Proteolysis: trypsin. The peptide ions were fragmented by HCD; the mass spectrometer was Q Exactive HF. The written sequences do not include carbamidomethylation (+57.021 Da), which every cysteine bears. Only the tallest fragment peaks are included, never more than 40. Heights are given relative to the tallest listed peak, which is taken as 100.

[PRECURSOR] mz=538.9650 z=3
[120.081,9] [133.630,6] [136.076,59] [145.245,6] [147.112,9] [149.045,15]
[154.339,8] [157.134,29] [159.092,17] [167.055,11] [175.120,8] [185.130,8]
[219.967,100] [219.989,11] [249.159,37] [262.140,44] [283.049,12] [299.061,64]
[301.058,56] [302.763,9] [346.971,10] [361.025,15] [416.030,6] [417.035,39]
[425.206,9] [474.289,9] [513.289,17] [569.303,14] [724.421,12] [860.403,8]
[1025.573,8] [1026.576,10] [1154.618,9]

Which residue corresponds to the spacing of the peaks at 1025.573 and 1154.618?
Peak-to-peak difference 129.045; matches glutamate (E), residue mass 129.043.

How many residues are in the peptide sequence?
13 residues.

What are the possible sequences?
ALYIEGPFHIWLR [secure, 99%]

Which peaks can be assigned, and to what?
y1 = 175.120, y3 = 474.289, y5 = 724.421, y8 = 1025.573, y8^2 = 513.289, y9 = 1154.618, b2 = 185.130, y9-NH3^2 = 569.303, a2 = 157.134, imm(F) = 120.081, imm(Y) = 136.076, imm(W) = 159.092, y8 M+1 = 1026.576

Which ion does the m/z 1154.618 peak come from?
Peak at m/z 1154.618, assigned y9: the last 9 residues (EGPFHIWLR), charge 1+.

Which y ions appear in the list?
y1, y3, y5, y8 and y9.